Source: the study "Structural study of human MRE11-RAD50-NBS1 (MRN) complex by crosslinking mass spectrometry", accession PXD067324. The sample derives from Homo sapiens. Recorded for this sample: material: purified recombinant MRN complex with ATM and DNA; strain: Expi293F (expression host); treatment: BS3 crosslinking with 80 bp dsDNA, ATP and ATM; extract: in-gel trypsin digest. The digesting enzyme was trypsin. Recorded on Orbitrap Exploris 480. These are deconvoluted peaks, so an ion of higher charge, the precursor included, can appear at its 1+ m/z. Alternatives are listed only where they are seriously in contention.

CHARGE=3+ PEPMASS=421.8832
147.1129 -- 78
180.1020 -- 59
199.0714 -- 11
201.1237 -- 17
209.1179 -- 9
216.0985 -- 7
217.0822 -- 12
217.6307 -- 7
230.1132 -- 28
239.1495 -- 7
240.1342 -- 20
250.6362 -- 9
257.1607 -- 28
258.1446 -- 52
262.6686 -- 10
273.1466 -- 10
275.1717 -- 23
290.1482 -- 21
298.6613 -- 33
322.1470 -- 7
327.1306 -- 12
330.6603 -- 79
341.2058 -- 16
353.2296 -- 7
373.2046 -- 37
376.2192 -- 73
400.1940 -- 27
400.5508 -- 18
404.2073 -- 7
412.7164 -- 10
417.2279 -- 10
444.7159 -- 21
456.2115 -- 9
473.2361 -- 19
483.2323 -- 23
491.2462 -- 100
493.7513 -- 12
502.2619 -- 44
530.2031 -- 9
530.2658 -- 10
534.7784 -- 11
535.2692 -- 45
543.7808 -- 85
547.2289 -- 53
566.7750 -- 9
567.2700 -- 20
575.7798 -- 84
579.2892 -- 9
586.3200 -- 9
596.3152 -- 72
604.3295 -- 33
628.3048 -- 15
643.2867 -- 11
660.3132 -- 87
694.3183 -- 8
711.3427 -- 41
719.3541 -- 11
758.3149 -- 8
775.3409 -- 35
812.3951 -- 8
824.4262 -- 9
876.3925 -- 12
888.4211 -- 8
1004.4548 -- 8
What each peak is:
y1: 147.1129
y2: 275.1717
y3: 376.2192
y4: 491.2462
y5: 604.3295
y6: 719.3541
y8²⁺: 502.2619
y9²⁺: 575.7798
b3: 417.2279
b3²⁺: 209.1179
b4²⁺: 273.1466
b5: 660.3132
b5²⁺: 330.6603
b7: 888.4211
b7²⁺: 444.7159
y2-H2O: 257.1607
y2-NH3: 258.1446
y3-NH3²⁺: 180.1020
y4-H2O: 473.2361
y5-H2O: 586.3200
y8-NH3²⁺: 493.7513
y9-CH4SO²⁺: 543.7808
y9-H2O²⁺: 566.7750
y9-NH3²⁺: 567.2700
b3-CH4SO: 353.2296
b5-CH4SO: 596.3152
b5-NH3: 643.2867
b5-NH3²⁺: 322.1470
b7-CH4SO: 824.4262
parent-CH4SO³⁺: 400.5508
int. DT-H2O: 199.0714
int. DT: 217.0822
int. TQ: 230.1132
int. RQD: 400.1940
int. M(+15.99)RQD: 547.2289
First choice: LM(+15.99)RQDIDTQK - 99%
Formula: C51H90N16O19S | Calculated mass: 1262.6289 Da | Explained intensity: 72% | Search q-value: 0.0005 | Protein match: DNA repair protein RAD50 (RAD50, Q92878) | Protein positions: 1003-1012 | Organism: Homo sapiens | Precursor neutral mass: 1262.628 Da